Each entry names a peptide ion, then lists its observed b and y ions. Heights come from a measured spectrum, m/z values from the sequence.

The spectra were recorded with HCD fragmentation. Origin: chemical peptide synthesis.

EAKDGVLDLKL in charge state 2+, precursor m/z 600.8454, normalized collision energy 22
132.102	23	y1
260.197	33	y2
373.281	87	y3
444.209	15	b4
488.308	17	y4
500.806	53	y9 2+
535.298	90	b10 2+
536.324	34	y10 2+
757.482	20	y7
828.410	100	b8
872.509	34	y8
941.494	57	b9

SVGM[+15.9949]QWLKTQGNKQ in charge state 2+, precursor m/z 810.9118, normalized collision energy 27
147.076	22	y1
187.108	17	b2
244.129	41	b3
275.171	41	y2
389.214	10	y3
391.165	25	b4
446.236	36	y4
519.223	21	b5
551.804	2	y9 2+
574.294	12	y5
615.833	5	y10 2+
616.808	3	b11 2+
673.830	7	b12 2+
675.342	55	y6
689.351	14	y11 2+
705.302	21	b6
717.862	100	y12 2+
737.877	32	b13 2+
767.396	11	y13 2+
803.437	77	y7
818.387	21	b7
916.521	48	y8
946.482	6	b8
1047.529	13	b9
1102.600	40	y9
1175.588	20	b10
1230.659	16	y10
1232.609	8	b11
1346.652	21	b12
1434.716	10	y12
1474.747	5	b13

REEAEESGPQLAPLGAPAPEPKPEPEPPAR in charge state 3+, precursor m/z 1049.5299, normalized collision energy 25
175.119	6	y1
286.151	2	b2
415.194	5	b3
440.262	82	y4
446.730	5	y8 2+
486.231	2	b4
557.244	20	b10 2+
559.304	68	y10 2+
613.786	35	b11 2+
615.273	10	b5
649.305	40	b12 2+
666.357	26	y6
672.351	54	y12 2+
697.831	7	b13 2+
707.870	1	y13 2+
744.316	14	b6
754.373	5	b14 2+
756.396	100	y14 2+
782.884	15	b15 2+
791.915	14	y15 2+
795.400	1	y7
818.402	24	b16 2+
820.426	16	y16 2+
831.348	7	b7
866.929	5	b17 2+
888.369	12	b8
892.452	36	y8
902.447	8	b18 2+
925.494	72	y18 2+
950.974	1	b19 2+
961.013	16	y19 2+
1015.495	6	b20 2+
1017.555	5	y20 2+
1020.547	3	y9
1113.481	13	b10
1117.600	19	y10
1128.069	5	b22 2+
1130.110	2	y22 2+
1158.621	4	y23 2+
1202.137	7	y24 2+
1226.565	18	b11
1241.116	22	b24 2+
1246.643	2	y11
1266.658	5	y25 2+
1289.643	2	b25 2+
1297.602	60	b12
1343.695	23	y12
1354.164	50	b26 2+
1366.698	3	y27 2+
1394.655	1	b13
1414.733	3	y13
1431.219	1	y28 2+
1486.735	2	b29 2+
1495.741	2	y29 2+
1507.739	7	b14
1511.785	32	y14
1564.760	4	b15
1582.822	3	y15
1635.797	25	b16
1639.844	6	y16
1752.928	1	y17
1803.887	10	b18
1849.981	11	y18
1921.018	2	y19

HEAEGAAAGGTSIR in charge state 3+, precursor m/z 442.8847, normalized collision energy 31
175.119	8	y1
267.109	10	b2
288.203	4	y2
298.127	4	b6 2+
331.185	1	y7 2+
333.646	5	b7 2+
338.146	2	b3
369.164	2	b8 2+
375.235	11	y3
467.188	5	b4
476.283	7	y4
524.210	22	b5
533.304	29	y5
590.326	100	y6
595.247	64	b6
661.363	30	y7
666.284	59	b7
732.400	5	y8
737.321	4	b8